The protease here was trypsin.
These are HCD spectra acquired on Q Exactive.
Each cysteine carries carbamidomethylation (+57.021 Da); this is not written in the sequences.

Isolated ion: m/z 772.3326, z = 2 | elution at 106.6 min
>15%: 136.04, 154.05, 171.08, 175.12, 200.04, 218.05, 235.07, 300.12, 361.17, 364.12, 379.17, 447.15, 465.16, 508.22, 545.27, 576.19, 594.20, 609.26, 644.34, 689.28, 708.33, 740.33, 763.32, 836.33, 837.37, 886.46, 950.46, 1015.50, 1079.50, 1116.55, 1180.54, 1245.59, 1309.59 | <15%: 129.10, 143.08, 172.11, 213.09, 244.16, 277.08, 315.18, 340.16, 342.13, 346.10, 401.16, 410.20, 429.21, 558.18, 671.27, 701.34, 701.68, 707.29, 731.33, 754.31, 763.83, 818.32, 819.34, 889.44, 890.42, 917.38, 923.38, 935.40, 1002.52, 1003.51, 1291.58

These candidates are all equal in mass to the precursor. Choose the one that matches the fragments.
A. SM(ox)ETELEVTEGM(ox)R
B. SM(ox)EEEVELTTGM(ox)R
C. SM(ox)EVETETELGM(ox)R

Pick A, SM(ox)ETELEVTEGM(ox)R. Tally of matched b and y ions: 17 for A, 6 for B and 7 for C.

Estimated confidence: secure
Identified fragments:
171.08 → b2-64
175.12 → y1
235.07 → b2
277.08 → int M(ox)E
300.12 → b3-64
315.18 → y3-64
346.10 → b3-18
364.12 → b3
379.17 → y3
401.16 → b4-64
447.15 → b4-18
465.16 → b4
508.22 → y4
545.27 → y5-64
576.19 → b5-18
594.20 → b5
609.26 → y5
644.34 → y6-64
689.28 → b6-18
707.29 → b6
708.33 → y6
740.33 → precursor-64(2+)
763.32 → precursor-18(2+)
818.32 → b7-18
836.33 → b7
837.37 → y7
886.46 → y8-64
917.38 → b8-18
935.40 → b8
950.46 → y8
1015.50 → y9-64
1079.50 → y9
1116.55 → y10-64
1180.54 → y10
1245.59 → y11-64
1291.58 → y11-18
1309.59 → y11